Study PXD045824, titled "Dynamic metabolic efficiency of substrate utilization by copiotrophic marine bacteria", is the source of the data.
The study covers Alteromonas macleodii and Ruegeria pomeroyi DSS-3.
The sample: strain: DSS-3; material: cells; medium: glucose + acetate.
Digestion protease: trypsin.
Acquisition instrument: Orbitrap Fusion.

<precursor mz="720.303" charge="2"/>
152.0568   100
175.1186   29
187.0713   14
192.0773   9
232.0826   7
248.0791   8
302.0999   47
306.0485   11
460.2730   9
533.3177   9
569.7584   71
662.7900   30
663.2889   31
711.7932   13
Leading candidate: DADMAQC[+57.0215]DTTRR (90%)
Mods: carbamidomethylation on C7 | Molecular formula: C53H90N20O23S2 | Explained intensity: 63% | From protein: Tetratricopeptide repeat protein 38 (SPO2887, Q5LPG1) | Position in protein: 340-351 | Organism: Ruegeria pomeroyi
Peak identities:
* 175.1186 = y1
* 187.0713 = b2
* 302.0999 = b3
* 533.3177 = y4
* 569.7584 = y9^2+
* 662.7900 = y11^2+
* 663.2889 = y11^2+ 13C
* 711.7932 = precursor-NH3^2+